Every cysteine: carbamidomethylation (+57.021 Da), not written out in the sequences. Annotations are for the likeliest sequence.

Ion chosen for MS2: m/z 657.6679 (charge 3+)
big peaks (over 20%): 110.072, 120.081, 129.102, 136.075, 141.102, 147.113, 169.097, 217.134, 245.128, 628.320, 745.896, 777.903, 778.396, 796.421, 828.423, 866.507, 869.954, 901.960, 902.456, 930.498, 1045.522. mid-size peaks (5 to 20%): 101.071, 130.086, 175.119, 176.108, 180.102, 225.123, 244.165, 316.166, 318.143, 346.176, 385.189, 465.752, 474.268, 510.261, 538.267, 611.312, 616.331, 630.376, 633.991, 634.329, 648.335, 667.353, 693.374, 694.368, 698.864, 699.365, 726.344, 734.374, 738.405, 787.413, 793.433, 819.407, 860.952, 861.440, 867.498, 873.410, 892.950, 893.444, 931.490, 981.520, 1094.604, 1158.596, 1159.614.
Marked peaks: y1 +K at 147.113, y4 +PM(+15.99)F at 538.267, y5 +R at 694.368, y6 +V at 793.433, y7 +H at 930.498, y7²⁺ at 465.752, y8 +D at 1045.522, y9 +L at 1158.596, y10²⁺ +H at 648.335, y11²⁺ +T at 698.864, y12²⁺ +A at 734.374, y13²⁺ +S at 777.903, y14²⁺ +T at 828.423, y15²⁺ +F at 901.960, y16³⁺ +P at 633.991, b2 +AP at 169.097, b3 +F at 316.166, y1-H2O at 129.102, y1-NH3 at 130.086, y4-CH4SO at 474.268, y5-CH4SO at 630.376, y8-CH4SO at 981.520, y9-CH4SO at 1094.604, y13-CH4SO²⁺ at 745.896, y14-CH4SO²⁺ at 796.421, y14-H2O²⁺ at 819.407, y15-CH4SO²⁺ at 869.954, y15-H2O²⁺ at 892.950, y15-NH3²⁺ at 893.444, a2 at 141.102, int(PF-CO) at 217.134, int(PF) at 245.128, int(PFT) at 346.176, immonium H at 110.072, immonium F at 120.081, y16³⁺ iso1 at 634.329, y11²⁺ iso1 at 699.365, y15²⁺ iso1 at 902.456
Peptide call: APFTSATHLDHVRPM(+15.99)FK
Match confidence: 99%
Modified residues: oxidation on M15 | Elemental formula: C89H135N25O24S | Calculated monoisotopic mass: 1969.9833 Da | Matched intensity: 77% | Bond coverage: 14 of 16 | Source protein: Brefeldin A-inhibited guanine nucleotide-exchange protein 2 (ARFGEF2, Q9Y6D5) | Residues: 879-895 | Precursor neutral mass: 1969.982 Da | Order taken from the database: P14-F16

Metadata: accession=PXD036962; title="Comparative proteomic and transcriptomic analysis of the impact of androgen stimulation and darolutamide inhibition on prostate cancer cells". The analysed material came from Homo sapiens. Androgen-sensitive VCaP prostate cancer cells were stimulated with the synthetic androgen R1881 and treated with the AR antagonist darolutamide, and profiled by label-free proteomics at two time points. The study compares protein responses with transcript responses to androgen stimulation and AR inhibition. Experimental condition: strain: VCaP; material: prostate cancer cell line. Cleaved with trypsin. Instrument: Q Exactive Plus (fragmentation by HCD).